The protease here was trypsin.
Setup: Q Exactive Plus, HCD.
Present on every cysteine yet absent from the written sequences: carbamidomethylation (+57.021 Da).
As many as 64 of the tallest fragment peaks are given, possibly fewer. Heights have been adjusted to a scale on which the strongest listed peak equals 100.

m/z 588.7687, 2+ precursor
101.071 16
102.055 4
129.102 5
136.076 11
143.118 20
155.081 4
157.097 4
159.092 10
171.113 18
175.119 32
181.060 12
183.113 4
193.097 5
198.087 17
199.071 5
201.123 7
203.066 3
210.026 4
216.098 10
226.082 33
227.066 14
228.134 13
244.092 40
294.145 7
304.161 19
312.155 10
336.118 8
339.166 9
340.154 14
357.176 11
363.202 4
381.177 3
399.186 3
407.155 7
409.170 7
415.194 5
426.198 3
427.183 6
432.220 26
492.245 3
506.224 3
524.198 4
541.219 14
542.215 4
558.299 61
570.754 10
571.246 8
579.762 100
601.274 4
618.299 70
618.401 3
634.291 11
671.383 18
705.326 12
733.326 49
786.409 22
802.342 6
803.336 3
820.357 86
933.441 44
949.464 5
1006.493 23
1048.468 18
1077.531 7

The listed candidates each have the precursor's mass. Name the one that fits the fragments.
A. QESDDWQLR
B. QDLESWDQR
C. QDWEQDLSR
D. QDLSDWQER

Answer: D
The matched b and y ions number 2 for A, 6 for B, 4 for C and 10 for D.

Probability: 99%
Peak annotations:
101.071 → a(1)
102.055 → Imm-E
159.092 → Imm-W
175.119 → y(1)
183.113 → LS-H2O internal
201.123 → LS internal
203.066 → SD internal
216.098 → a(2)
226.082 → b(2)-H2O
227.066 → b(2)-NH3
244.092 → b(2)
304.161 → y(2)
339.166 → b(3)-H2O
357.176 → b(3)
415.194 → y(3)-NH3
426.198 → b(4)-H2O
427.183 → b(4)-NH3
432.220 → y(3)
579.762 → parent-H2O++
601.274 → y(4)-NH3
618.299 → y(4)
733.326 → y(5)
802.342 → y(6)-H2O
803.336 → y(6)-NH3
820.357 → y(6)
933.441 → y(7)
1048.468 → y(8)